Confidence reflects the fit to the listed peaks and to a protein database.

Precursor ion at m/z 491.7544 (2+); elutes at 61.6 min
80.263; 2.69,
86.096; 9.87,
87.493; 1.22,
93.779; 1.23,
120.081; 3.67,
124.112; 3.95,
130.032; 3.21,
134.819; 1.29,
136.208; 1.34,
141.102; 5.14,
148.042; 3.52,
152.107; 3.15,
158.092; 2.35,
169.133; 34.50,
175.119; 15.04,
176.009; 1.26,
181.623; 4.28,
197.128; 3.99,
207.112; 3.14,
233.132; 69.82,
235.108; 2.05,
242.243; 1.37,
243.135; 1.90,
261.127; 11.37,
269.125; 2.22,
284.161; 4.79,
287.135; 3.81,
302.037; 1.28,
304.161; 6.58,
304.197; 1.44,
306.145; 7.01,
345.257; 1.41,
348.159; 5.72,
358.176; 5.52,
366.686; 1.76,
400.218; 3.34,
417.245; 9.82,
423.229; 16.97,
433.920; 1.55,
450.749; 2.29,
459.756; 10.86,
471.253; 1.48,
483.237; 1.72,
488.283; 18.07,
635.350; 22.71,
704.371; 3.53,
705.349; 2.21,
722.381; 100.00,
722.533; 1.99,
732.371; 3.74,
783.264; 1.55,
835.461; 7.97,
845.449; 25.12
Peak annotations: 175.119 [y1+ +R], 304.161 [y2+ +E], 417.245 [y3+ +L], 488.283 [y4+ +A], 635.350 [y5+ +F], 722.381 [y6+ +S], 835.461 [y7+ +I], 261.127 [b2+ +M(ox)I], 348.159 [b3+ +S], 158.092 [y1-NH3+], 287.135 [y2-NH3+], 400.218 [y3-NH3+], 471.253 [y4-NH3+], 704.371 [y6-H2O+], 705.349 [y6-NH3+], 197.128 [b2-CH4SO+], 284.161 [b3-CH4SO+], 233.132 [a2+], 459.756 [p-CH4SO++], 483.237 [p-NH3++], 207.112 [SF-CO internal], 235.108 [SF internal], 243.135 [LE internal], 306.145 [SFA internal], 86.096 [immonium L/I], 120.081 [immonium F]
Matches:
1. M(ox)ISFALER (firm, 99%)
Formula: C43H71N11O13S
Calculated monoisotopic mass: 981.4954 Da
Matched intensity: 71%
Backbone bonds with an ion: 7 of 7
Order not shown by the fragments: none

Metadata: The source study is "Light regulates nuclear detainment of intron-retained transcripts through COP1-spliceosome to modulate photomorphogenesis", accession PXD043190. The sample was prepared from Arabidopsis thaliana. Recorded for this sample: genotype: DCS2 overexpression (YFP tag); treatment: immunoprecipitation bait DCS2 (YFP tag). Protein digestion was performed with trypsin. Note that the data were acquired on Orbitrap Fusion with HCD fragmentation.